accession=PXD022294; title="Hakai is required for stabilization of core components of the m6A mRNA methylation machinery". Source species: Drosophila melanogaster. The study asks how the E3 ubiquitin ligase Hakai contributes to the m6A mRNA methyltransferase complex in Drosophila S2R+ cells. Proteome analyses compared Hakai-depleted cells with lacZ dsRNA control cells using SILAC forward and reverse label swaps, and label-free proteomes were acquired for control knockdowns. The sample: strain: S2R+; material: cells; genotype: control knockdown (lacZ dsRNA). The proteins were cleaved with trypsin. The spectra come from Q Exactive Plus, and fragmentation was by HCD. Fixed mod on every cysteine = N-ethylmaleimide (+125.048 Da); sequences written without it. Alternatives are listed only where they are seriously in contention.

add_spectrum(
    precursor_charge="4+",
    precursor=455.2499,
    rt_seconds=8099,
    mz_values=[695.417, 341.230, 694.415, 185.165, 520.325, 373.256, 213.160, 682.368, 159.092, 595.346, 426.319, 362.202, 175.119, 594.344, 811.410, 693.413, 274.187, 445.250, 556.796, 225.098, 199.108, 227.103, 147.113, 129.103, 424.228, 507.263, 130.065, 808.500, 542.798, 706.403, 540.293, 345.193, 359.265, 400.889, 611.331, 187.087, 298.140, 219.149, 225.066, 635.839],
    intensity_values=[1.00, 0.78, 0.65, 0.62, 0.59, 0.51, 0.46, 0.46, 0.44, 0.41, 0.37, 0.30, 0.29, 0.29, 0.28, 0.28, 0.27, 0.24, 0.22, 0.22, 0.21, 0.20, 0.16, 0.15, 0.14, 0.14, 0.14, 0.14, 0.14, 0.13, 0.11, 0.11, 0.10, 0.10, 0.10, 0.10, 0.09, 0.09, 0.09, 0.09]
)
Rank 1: SHIRDKEFVWFVVR
Match confidence: confident
Mods: none
Chemical formula: C86H128N24O20
Monoisotopic mass: 1816.9737 Da
Mass error: -1.7 ppm
Explained intensity: 26%
Bonds covered: 7 of 13
Ions assigned: 520.33 = y(4) | 373.26 = y(3) | 159.09 = imm. W | 175.12 = y(1) | 274.19 = y(2) | 556.80 = b(9)++ | 225.10 = b(2) | 507.26 = b(8)++ | 706.40 = y(5) | 345.19 = y(5)-NH3++